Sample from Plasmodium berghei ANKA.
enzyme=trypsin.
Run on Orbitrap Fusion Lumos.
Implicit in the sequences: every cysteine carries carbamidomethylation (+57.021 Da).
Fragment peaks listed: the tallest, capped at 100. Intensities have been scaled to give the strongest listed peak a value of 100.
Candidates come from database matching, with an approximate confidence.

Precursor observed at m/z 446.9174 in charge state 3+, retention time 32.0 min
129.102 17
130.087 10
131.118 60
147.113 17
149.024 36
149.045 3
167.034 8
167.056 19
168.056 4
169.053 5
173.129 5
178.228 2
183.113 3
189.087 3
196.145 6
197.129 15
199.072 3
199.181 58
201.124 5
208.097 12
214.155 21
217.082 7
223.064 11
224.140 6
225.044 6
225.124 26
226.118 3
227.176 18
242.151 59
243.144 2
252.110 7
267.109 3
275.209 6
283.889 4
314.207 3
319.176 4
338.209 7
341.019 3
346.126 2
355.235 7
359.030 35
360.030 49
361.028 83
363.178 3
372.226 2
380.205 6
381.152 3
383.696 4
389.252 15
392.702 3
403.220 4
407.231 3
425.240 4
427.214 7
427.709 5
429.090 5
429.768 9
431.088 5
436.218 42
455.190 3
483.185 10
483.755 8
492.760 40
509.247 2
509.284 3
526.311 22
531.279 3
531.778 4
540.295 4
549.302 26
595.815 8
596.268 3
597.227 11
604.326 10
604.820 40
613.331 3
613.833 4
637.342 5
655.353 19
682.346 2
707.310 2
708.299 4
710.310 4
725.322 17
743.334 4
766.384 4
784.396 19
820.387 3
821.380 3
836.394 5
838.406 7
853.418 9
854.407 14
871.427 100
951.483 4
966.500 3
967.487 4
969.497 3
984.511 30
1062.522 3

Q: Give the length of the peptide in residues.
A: Peptide length = 11 residues.

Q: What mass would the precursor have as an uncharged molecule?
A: 1337.730 Da [(m/z − 1.00728) × 3].

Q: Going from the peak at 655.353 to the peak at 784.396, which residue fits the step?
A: Between the peaks lies a gap of 129.043, matching glutamate (E), for which the residue mass is 129.043.

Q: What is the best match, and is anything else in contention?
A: LQLLSEEHNKK 0.99

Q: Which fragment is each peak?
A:
  871.427 y_7
  242.151 b_2
  199.181 int LL-CO
  436.218 y_7^2
  604.820 y_10-NH3^2
  492.760 y_8^2
  984.511 y_8
  549.302 y_9^2
  225.124 b_2-NH3
  526.311 y_4
  214.155 a_2
  784.396 y_6
  655.353 y_5
  227.176 int LL
  129.102 y_1-H2O
  147.113 y_1
  389.252 y_3
  854.407 y_7-NH3
  604.326 y_10-H2O^2
  130.087 y_1-NH3
  483.185 int SEEH
  853.418 y_7-H2O
  483.755 y_8-H2O^2
  355.235 b_3
  217.082 int SE
  252.110 int HN
  338.209 b_3-NH3
  427.214 y_7-H2O^2
  224.140 b_2-H2O
  380.205 int HNK
  275.209 y_2
  427.709 y_7-NH3^2
  201.124 int LS
  173.129 int LS-CO
  637.342 y_5-H2O
  766.384 y_6-H2O
  383.696 y_6-H2O^2
  540.295 y_9-H2O^2
  319.176 y_5-H2O^2
  967.487 y_8-NH3
  613.833 y_10^2 isotope
  267.109 int EH
  966.500 y_8-H2O
  509.284 y_4-NH3
  613.331 y_10^2
  392.702 y_6^2
  381.152 int EHN
  199.072 int SE-H2O
  183.113 int LS-H2O
  189.087 int SE-CO
  314.207 int LLS
  372.226 y_3-NH3
  346.126 int SEE
  509.247 int EHNK
  243.144 int NK

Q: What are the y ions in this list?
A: y1, y2, y3, y4, y5, y6, y7, y8, y9 and y10.

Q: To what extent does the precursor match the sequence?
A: The error is 0.0 ppm relative to the theoretical m/z of 446.9174.